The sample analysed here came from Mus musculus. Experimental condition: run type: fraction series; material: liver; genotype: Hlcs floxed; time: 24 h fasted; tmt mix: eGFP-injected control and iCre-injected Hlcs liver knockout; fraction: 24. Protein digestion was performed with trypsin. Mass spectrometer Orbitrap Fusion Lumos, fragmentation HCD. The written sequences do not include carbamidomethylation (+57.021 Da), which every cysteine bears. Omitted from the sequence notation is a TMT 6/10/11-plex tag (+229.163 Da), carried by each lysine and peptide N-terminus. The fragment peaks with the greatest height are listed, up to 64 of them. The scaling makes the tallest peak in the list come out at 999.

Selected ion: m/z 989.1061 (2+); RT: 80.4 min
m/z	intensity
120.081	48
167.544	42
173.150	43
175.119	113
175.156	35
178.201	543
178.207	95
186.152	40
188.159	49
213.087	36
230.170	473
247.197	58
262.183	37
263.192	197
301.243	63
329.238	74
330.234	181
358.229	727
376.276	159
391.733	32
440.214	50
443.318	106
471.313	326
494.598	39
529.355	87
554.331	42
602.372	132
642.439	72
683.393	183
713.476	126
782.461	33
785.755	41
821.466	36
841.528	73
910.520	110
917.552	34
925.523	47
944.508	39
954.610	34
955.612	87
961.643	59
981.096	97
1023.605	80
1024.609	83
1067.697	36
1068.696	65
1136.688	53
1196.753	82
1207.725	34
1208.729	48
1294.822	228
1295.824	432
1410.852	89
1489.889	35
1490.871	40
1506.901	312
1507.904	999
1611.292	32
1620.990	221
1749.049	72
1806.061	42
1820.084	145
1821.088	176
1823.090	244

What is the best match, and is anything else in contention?
QLPDVQLLAQQLLLR
Est. probability: 99%

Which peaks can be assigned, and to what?
m/z 175.119: y1
m/z 230.170: tag ion
m/z 330.234: a1
m/z 358.229: b1
m/z 440.214: int(PDVQ)
m/z 443.318: a2
m/z 471.313: b2
m/z 683.393: b4
m/z 782.461: b5
m/z 841.528: y7
m/z 910.520: b6
m/z 954.610: y8
m/z 1023.605: b7
m/z 1024.609: b7 isotope
m/z 1067.697: y9
m/z 1136.688: b8
m/z 1207.725: b9
m/z 1208.729: b9 isotope
m/z 1294.822: y11
m/z 1506.901: y13

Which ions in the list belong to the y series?
y1, y7, y8, y9, y11 and y13.

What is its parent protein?
Prostaglandin G/H synthase 1 (Ptgs1, P22437), residues 172 to 186.

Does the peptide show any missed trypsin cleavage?
No.